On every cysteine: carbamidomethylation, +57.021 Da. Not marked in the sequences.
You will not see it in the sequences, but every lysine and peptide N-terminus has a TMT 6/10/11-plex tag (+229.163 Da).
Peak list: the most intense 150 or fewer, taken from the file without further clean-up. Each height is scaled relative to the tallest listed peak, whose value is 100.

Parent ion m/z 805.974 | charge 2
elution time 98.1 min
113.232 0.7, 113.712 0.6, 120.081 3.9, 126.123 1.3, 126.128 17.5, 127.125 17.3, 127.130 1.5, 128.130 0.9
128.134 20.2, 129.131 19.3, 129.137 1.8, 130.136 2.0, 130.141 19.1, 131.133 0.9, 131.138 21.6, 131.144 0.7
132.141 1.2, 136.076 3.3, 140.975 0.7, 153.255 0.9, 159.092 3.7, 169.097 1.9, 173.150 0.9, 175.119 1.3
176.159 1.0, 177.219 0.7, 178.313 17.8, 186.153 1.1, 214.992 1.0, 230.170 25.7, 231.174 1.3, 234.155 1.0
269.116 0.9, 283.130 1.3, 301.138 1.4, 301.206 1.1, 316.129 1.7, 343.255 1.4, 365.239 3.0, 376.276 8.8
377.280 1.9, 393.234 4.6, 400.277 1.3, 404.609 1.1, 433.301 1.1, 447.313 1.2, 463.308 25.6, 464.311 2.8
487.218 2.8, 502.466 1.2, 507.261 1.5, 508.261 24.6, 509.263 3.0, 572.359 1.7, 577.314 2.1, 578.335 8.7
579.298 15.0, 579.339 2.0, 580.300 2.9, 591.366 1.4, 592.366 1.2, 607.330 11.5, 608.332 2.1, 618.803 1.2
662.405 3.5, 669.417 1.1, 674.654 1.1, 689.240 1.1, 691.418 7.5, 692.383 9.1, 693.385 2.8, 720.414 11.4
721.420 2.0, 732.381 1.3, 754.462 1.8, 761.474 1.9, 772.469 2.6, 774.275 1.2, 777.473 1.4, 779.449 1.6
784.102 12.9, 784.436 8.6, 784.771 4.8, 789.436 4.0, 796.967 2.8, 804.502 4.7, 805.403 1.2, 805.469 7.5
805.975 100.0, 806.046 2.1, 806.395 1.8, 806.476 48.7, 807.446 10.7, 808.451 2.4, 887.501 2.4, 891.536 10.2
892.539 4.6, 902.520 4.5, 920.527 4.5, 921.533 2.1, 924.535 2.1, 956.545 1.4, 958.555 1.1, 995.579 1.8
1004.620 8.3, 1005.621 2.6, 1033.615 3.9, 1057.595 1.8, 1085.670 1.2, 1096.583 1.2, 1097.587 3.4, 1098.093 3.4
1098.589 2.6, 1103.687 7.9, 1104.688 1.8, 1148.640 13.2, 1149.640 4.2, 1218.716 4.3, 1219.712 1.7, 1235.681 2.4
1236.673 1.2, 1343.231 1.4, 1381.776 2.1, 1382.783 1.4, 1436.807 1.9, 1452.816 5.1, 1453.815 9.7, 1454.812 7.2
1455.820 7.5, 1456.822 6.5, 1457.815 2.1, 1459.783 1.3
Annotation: 376.276 y1 +K, 463.308 y2 +S, 578.335 y3 +D, 691.418 y4 +I, 891.536 y6 +SI, 1004.620 y7 +L, 1103.687 y8 +V, 1218.716 y9 +D, 393.234 b1 +Y, 508.261 b2 +D, 607.330 b3 +V, 720.414 b4 +L, 920.527 b6 +SI, 1033.615 b7 +I, 1148.640 b8 +D, 1235.681 b9 +S, 1085.670 y8-18, 789.436 b5-18, 902.520 b6-18, 365.239 a1, 892.539 a6, 1005.621 a7, 796.967 prec-18^2, 805.975 prec^2, 136.076 imm Y, 230.170 tag ion, 126.123 reporter, 126.128 reporter, 127.125 reporter, 127.130 reporter, 128.130 reporter, 128.134 reporter, 129.131 reporter, 129.137 reporter, 130.136 reporter, 130.141 reporter, 131.133 reporter, 131.138 reporter, 131.144 reporter, 132.141 reporter+i, 231.174 tag ion+i, 377.280 y1+i, 464.311 y2+i, 509.263 b2+i, 579.339 y3+i, 608.332 b3+i, 721.420 b4+i, 806.476 prec^2+i, 921.533 b6+i, 1104.688 y8+i, 1149.640 b8+i, 1219.712 y9+i
Proposed peptide: YDVLSIIDSK (99%)
Matched intensity: 68%
Bonds covered: 8 of 9
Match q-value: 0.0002

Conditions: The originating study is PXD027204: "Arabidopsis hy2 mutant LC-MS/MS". Origin (species): Arabidopsis thaliana. Proteolysis: trypsin. Instrument: Orbitrap Fusion Lumos (fragmentation by HCD).